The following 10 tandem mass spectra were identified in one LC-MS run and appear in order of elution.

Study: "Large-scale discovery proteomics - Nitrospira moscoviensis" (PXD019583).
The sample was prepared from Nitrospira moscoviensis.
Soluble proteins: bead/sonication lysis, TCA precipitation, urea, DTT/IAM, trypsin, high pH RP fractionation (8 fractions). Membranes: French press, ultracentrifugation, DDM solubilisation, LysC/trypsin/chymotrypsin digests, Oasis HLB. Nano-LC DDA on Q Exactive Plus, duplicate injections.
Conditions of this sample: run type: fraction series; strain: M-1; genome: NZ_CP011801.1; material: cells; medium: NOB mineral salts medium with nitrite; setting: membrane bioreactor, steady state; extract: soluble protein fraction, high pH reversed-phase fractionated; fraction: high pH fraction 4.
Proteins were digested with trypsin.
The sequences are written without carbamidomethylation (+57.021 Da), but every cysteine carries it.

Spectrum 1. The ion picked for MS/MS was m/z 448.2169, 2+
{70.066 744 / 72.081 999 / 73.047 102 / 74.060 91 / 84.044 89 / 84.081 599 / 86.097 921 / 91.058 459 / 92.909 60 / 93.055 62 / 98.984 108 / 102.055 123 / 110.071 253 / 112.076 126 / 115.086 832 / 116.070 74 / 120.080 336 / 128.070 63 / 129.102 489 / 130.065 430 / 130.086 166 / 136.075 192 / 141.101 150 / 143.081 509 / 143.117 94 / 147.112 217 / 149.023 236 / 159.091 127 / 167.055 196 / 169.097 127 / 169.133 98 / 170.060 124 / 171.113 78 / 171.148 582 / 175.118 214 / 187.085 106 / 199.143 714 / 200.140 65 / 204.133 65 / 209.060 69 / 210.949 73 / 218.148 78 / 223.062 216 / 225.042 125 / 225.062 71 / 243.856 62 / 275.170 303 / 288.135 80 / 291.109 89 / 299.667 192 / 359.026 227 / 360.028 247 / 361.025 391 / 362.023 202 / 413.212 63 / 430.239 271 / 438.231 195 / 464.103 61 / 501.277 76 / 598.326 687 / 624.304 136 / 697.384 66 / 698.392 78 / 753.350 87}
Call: AAEWYGAK (confident, 99%)
Modified residues: none
Monoisotopic mass: 894.4236 Da
Observed mass: 894.419 Da
Order not shown by the fragments: none
Interpreted peaks: 147.112 y1 | 218.148 y2 | 275.170 y3 | 438.231 y4 | 624.304 y5 | 753.350 y6 | 143.081 b2 | 129.102 y1-18 | 130.086 y1-17 | 200.140 y2-18 | 115.086 a2 | 84.044 imm(E-18) | 84.081 imm(K-17) | 102.055 imm(E) | 136.075 imm(Y) | 159.091 imm(W)

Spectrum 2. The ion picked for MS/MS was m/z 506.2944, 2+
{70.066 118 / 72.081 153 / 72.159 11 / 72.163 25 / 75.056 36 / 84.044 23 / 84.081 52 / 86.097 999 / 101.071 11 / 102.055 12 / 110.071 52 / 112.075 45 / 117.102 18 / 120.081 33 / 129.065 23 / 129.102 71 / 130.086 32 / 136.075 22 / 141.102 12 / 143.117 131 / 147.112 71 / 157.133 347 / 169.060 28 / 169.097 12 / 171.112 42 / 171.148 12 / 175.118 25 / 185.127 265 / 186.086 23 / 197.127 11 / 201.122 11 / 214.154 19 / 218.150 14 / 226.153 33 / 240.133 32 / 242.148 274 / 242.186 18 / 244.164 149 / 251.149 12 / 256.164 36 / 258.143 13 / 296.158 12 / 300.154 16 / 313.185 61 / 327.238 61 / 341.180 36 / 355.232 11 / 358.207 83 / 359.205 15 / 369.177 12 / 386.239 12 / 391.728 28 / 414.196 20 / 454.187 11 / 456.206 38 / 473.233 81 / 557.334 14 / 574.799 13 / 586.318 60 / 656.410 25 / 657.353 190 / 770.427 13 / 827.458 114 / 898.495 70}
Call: IAGIAIDNPK (confident, 99%)
Modified residues: none
Monoisotopic mass: 1010.5760 Da
Observed mass: 1010.574 Da
Order not shown by the fragments: none
Interpreted peaks: 147.112 y1 | 244.164 y2 | 358.207 y3 | 473.233 y4 | 586.318 y5 | 657.353 y6 | 827.458 y8 | 898.495 y9 | 185.127 b2 | 242.148 b3 | 355.232 b4 | 129.102 y1-18 | 130.086 y1-17 | 226.153 y2-18 | 341.180 y3-17 | 456.206 y4-17 | 157.133 a2 | 214.154 a3 | 327.238 a4 | 101.071 int AG-28 | 129.065 int AG | 143.117 int GI-28 | 171.112 int GI | 300.154 int AID | 313.185 int AGIA | 414.196 int AIDN | 70.066 imm(P) | 84.081 imm(K-17) | 86.097 imm(L/I)

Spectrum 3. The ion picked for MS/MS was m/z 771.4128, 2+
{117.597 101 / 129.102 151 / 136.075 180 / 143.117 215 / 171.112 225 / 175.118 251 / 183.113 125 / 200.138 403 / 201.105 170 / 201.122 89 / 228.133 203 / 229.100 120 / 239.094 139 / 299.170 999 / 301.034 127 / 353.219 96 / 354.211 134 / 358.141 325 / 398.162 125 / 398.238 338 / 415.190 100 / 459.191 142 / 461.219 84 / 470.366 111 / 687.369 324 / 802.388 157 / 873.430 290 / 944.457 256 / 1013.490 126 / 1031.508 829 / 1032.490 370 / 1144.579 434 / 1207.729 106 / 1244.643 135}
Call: AVQVISAADTSGAPVR (probable, 90%)
Modified residues: none
Monoisotopic mass: 1540.8209 Da
Observed mass: 1540.811 Da
Order not shown by the fragments: A1-V2, S6-A7, A8-D9, T10-V15
Interpreted peaks: 175.118 y1 | 687.369 y7 | 873.430 y9 | 1031.508 y11 | 1144.579 y12 | 171.112 b2 | 299.170 b3 | 398.238 b4 | 354.211 y3-17 | 1013.490 y11-18 | 143.117 a2 | 183.113 int IS-18 | 200.138 int VQ-28 | 201.122 int IS | 228.133 int VQ

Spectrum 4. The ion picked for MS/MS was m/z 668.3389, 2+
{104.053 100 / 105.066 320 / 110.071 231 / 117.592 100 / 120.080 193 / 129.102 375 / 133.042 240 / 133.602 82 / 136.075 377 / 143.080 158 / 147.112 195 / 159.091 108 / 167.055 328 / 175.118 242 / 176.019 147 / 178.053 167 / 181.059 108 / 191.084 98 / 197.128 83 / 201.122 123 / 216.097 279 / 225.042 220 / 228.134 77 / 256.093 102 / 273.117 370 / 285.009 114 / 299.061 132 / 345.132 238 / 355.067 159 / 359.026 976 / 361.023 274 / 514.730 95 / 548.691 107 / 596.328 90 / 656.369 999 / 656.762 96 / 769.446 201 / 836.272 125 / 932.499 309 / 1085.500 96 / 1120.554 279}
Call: SQGMYLPPVTSR (probable, 90%)
Modified residues: none
Monoisotopic mass: 1334.6653 Da
Observed mass: 1334.663 Da
Order not shown by the fragments: S1-Q2, M4-Y5, P7-S11
Interpreted peaks: 175.118 y1 | 656.369 y6 | 769.446 y7 | 216.097 b2 | 273.117 b3 | 256.093 b3-17 | 104.053 imm(M) | 136.075 imm(Y)

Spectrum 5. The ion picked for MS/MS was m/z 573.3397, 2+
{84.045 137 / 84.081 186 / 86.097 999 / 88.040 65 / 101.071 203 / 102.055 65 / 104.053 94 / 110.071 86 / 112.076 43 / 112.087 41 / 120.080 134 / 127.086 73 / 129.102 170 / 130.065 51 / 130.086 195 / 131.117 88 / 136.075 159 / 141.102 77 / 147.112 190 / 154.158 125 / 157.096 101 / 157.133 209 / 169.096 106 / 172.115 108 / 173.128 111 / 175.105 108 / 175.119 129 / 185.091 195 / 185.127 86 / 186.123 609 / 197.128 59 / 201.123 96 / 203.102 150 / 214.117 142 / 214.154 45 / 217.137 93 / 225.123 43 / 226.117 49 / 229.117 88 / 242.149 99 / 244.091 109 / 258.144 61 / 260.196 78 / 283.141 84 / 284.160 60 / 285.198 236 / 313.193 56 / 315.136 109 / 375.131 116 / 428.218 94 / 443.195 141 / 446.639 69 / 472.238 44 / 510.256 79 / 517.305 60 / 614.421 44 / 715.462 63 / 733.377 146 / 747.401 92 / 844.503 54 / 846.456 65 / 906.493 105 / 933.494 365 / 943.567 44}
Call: TTVETGLAIIK (confident, 99%)
Modified residues: none
Monoisotopic mass: 1144.6703 Da
Observed mass: 1144.665 Da
Order not shown by the fragments: G6-I9
Interpreted peaks: 147.112 y1 | 260.196 y2 | 614.421 y6 | 715.462 y7 | 844.503 y8 | 203.102 b2 | 129.102 y1-18 | 130.086 y1-17 | 185.091 b2-18 | 284.160 b3-18 | 175.105 a2 | 242.149 int GLA | 84.045 imm(E-18) | 84.081 imm(K-17) | 86.097 imm(L/I) | 102.055 imm(E)

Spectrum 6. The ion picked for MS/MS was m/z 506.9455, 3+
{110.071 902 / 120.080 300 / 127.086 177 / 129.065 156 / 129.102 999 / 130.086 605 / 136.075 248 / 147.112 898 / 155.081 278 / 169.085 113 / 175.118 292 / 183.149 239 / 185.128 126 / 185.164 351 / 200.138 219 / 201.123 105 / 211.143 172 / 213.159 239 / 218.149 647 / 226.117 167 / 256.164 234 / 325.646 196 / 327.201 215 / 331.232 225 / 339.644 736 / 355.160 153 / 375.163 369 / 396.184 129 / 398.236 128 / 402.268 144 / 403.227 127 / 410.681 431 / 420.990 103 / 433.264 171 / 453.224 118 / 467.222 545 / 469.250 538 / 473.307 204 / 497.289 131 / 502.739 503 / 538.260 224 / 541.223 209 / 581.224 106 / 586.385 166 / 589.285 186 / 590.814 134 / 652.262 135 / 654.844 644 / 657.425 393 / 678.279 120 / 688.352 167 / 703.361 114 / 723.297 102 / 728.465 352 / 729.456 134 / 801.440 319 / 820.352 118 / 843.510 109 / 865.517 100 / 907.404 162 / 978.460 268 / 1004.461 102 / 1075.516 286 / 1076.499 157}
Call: LPGAEGEHAALAALAK (confident, 99%)
Modified residues: none
Monoisotopic mass: 1517.8202 Da
Observed mass: 1517.815 Da
Order not shown by the fragments: G3-A4, E5-E7
Interpreted peaks: 147.112 y1 | 218.149 y2 | 331.232 y3 | 402.268 y4 | 473.307 y5 | 586.385 y6 | 657.425 y7 | 728.465 y8 | 865.517 y9 | 433.264 y9^2+ | 590.814 y12^2+ | 654.844 y14^2+ | 703.361 y15^2+ | 469.250 y15^3+ | 211.143 b2 | 396.184 b8^2+ | 467.222 b10^2+ | 129.102 y1-18 | 130.086 y1-17 | 200.138 y2-18 | 201.123 y2-17 | 183.149 a2 | 226.117 int PGA | 256.164 int AAL | 327.201 int AALA | 355.160 int PGAE | 541.223 int PGAEGE | 110.071 imm(H)

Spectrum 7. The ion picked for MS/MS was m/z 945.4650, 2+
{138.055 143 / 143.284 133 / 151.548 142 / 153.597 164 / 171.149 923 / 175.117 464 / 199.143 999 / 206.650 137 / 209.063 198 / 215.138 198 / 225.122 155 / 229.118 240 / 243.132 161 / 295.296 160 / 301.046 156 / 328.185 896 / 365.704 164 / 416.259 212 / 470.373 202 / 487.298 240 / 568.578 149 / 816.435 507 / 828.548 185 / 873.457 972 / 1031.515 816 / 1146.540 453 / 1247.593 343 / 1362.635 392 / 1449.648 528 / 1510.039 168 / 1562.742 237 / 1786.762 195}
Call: VVELSDTDSAGPTMAQIR (confident, 99%)
Modified residues: none
Monoisotopic mass: 1888.9200 Da
Observed mass: 1888.915 Da
Order not shown by the fragments: S9-A10, P12-M14, Q16-I17
Interpreted peaks: 175.117 y1 | 416.259 y3 | 487.298 y4 | 816.435 y7 | 873.457 y8 | 1031.515 y10 | 1146.540 y11 | 1247.593 y12 | 1362.635 y13 | 1449.648 y14 | 1562.742 y15 | 199.143 b2 | 328.185 b3 | 171.149 a2 | 215.138 int EL-28 | 225.122 int EL-18 | 229.118 int VE | 243.132 int EL

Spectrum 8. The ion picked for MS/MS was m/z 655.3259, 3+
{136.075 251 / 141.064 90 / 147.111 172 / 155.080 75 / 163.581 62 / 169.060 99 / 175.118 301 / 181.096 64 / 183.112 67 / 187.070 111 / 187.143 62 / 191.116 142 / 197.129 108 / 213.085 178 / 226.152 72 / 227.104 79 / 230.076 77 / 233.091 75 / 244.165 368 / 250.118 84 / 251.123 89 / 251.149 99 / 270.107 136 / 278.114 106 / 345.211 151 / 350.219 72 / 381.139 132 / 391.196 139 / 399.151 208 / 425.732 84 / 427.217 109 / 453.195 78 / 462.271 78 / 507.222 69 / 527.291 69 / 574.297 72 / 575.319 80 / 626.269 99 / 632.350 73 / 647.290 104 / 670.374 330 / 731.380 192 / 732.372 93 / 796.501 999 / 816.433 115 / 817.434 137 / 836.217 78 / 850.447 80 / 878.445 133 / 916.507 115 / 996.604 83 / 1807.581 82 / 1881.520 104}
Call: AFLRENFEGTEPDLTPK (probable, 90%)
Modified residues: none
Monoisotopic mass: 1962.9687 Da
Observed mass: 1962.956 Da
Order not shown by the fragments: A1-N6, E8-E11, P12-L14
Interpreted peaks: 147.111 y1 | 244.165 y2 | 345.211 y3 | 670.374 y6 | 731.380 b6 | 878.445 b7 | 226.152 y2-18 | 191.116 a2 | 850.447 a7 | 427.217 int PDLT

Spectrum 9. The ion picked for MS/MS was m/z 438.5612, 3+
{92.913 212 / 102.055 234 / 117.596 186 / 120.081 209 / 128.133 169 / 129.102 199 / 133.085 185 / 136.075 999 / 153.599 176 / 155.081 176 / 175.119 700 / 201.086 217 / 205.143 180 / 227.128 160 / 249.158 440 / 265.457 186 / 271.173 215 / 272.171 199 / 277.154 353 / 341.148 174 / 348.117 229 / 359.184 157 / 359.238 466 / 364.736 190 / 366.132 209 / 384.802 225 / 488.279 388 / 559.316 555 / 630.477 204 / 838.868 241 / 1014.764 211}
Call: LYYSDIAEALR (confident, 99%)
Modified residues: none
Monoisotopic mass: 1312.6663 Da
Observed mass: 1312.662 Da
Order not shown by the fragments: L1-Y2, Y3-I6, A9-L10
Interpreted peaks: 175.119 y1 | 359.238 y3 | 488.279 y4 | 559.316 y5 | 277.154 b2 | 271.173 y2-17 | 249.158 a2 | 201.086 int AE | 102.055 imm(E) | 136.075 imm(Y)

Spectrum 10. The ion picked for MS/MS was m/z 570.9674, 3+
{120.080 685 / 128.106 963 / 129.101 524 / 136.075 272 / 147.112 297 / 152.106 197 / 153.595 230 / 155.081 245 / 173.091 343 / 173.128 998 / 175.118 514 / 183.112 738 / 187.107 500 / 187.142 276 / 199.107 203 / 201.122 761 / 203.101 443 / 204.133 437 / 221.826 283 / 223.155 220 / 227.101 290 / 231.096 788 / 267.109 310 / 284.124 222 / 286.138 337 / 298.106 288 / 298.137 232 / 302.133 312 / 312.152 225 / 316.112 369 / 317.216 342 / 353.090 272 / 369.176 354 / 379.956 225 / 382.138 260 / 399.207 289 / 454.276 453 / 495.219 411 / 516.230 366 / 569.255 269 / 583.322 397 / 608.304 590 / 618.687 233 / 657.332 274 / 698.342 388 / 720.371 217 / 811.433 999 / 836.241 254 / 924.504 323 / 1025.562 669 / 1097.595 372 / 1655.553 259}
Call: VTEADVATILDEHIGK (confident, 99%)
Modified residues: none
Monoisotopic mass: 1709.8836 Da
Observed mass: 1709.880 Da
Order not shown by the fragments: V1-T2, E3-D5, V6-A7
Interpreted peaks: 147.112 y1 | 204.133 y2 | 317.216 y3 | 454.276 y4 | 583.322 y5 | 698.342 y6 | 811.433 y7 | 924.504 y8 | 1025.562 y9 | 201.122 b2 | 516.230 b5 | 129.101 y1-18 | 187.107 y2-17 | 183.112 b2-18 | 312.152 b3-18 | 173.128 a2 | 284.124 int TEA-18 | 286.138 int ADV | 302.133 int TEA | 316.112 int EAD | 495.219 int LDEH